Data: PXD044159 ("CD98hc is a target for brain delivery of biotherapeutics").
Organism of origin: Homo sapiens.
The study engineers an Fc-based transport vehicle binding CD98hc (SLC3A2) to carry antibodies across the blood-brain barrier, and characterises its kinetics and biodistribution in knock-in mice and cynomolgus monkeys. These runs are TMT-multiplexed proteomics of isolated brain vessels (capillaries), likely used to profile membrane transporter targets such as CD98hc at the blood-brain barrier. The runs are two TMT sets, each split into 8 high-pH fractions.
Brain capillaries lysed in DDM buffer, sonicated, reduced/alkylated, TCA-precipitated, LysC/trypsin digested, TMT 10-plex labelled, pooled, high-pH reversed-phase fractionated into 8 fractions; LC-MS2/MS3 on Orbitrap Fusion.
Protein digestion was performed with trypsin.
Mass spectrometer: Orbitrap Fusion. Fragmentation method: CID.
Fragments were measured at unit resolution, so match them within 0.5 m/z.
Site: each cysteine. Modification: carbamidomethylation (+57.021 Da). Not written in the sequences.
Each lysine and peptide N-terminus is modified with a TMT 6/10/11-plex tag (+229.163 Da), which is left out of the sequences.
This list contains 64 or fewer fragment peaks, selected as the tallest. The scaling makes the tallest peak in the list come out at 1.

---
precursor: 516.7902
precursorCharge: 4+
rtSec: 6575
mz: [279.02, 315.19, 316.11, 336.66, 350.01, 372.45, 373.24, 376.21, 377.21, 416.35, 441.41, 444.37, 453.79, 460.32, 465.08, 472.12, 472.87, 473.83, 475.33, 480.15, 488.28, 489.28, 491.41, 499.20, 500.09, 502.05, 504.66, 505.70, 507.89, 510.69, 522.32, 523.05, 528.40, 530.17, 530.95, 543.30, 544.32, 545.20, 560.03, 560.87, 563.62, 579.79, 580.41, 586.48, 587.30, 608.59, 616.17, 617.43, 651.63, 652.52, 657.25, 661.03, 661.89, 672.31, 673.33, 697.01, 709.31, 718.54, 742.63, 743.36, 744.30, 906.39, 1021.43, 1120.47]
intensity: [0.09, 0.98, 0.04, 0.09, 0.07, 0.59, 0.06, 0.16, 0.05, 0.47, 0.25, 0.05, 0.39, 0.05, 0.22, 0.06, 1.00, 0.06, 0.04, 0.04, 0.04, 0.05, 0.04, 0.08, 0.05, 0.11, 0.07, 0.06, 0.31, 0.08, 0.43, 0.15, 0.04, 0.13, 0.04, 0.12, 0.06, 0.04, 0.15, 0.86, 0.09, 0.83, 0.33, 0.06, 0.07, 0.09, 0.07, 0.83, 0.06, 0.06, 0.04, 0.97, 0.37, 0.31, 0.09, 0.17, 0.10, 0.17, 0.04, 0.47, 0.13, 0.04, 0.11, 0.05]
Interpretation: EIAEAYDVLSDPRK (secure)
Mods: only the fixed ones
Precursor error: +0.6 ppm
Share of listed intensity explained: 73%
Bonds covered: 11 of 13
Protein match: DnaJ homolog subfamily B member 1 (DNAJB1, P25685)
Location: 47-60
Neutral mass: 2063.132 Da
Assignments:
- 376.21: y1 +K
- 315.19: y3^2+ +PR
- 416.35: y5^2+ +SD
- 472.87: y6^2+ +L
- 522.32: y7^2+ +V
- 579.79: y8^2+ +D
- 441.41: y9^3+ +Y
- 697.01: y10^2+ +A
- 465.08: y10^3+
- 507.89: y11^3+ +E
- 472.12: b2 +EI
- 543.30: b3 +A
- 672.31: b4 +E
- 336.66: b4^2+
- 743.36: b5 +A
- 906.39: b6 +Y
- 453.79: b6^2+
- 1021.43: b7 +D
- 1120.47: b8 +V
- 560.87: b8^2+
- 617.43: b9^2+ +L
- 661.03: b10^2+ +S
- 718.54: b11^2+ +D
- 709.31: b11-H2O^2+
- 377.21: y1 isotope
- 673.33: b4 isotope
- 744.30: b5 isotope